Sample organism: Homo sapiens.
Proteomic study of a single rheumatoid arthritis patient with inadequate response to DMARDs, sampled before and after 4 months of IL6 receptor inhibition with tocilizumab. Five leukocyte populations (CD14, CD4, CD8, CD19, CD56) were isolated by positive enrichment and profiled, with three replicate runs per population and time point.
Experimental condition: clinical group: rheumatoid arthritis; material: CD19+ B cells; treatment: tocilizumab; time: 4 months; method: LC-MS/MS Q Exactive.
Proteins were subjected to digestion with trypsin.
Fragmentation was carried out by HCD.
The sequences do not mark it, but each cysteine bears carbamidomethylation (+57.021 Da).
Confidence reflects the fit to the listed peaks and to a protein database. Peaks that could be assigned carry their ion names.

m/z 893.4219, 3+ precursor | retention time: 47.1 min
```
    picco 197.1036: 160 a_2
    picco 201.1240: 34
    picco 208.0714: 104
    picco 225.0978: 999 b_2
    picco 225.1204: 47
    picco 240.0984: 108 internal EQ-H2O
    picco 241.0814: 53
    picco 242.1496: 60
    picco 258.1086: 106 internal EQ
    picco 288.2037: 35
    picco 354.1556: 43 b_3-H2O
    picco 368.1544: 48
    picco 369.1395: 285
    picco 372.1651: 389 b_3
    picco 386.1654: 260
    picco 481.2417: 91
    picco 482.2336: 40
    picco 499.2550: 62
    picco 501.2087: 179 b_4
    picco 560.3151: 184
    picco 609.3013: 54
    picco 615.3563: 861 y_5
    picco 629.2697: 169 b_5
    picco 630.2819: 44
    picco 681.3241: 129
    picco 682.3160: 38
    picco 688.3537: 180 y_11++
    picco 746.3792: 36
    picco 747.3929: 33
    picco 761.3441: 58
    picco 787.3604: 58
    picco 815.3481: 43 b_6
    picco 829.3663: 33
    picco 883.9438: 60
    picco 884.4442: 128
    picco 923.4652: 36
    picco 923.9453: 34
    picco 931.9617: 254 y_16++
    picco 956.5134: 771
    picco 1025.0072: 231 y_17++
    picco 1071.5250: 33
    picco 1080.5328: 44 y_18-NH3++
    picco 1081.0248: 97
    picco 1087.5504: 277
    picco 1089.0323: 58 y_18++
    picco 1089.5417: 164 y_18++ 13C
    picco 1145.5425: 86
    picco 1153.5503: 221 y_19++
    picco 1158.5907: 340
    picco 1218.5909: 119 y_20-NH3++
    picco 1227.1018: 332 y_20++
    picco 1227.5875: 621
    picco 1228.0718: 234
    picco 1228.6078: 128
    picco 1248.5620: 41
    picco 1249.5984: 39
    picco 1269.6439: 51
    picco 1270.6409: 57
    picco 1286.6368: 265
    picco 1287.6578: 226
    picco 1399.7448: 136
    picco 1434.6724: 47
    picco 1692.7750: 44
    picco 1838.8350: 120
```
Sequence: SHFEQWGTLTDCVVMRDPNTKR selected as M+1 [0.90]
Modifications: only the fixed ones
Molecular formula: C114H177N35O36S2
Calculated mass: 2676.2537 Da
Intensity explained: 45%
Order not fixed by the main ion series: S1-H2, G7-D11, C12-D17, P18-R22